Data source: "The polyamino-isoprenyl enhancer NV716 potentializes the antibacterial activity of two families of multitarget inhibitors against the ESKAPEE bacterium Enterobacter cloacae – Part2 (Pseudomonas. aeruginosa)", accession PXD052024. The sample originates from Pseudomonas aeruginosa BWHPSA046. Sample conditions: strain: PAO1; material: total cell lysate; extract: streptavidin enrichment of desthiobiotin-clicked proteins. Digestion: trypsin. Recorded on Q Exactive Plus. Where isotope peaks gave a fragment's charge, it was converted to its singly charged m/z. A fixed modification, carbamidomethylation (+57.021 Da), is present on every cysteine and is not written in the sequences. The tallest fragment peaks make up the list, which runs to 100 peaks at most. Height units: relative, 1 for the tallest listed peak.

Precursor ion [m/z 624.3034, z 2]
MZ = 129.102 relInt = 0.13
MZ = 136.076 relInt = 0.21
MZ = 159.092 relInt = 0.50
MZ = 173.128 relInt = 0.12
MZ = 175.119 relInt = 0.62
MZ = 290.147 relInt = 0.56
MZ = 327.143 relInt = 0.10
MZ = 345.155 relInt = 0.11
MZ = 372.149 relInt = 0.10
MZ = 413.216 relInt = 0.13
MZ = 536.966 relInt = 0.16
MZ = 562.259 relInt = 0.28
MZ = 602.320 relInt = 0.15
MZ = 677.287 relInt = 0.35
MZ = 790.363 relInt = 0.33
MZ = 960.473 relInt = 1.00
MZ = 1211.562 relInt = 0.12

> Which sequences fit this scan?
  WTGLLDSGQDR, high

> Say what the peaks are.
159.09 [imm. W] | 175.12 [y1] | 290.15 [y2] | 327.14 [b3-H2O] | 345.16 [b3] | 562.26 [y5] | 677.29 [y6] | 790.36 [y7] | 960.47 [y9]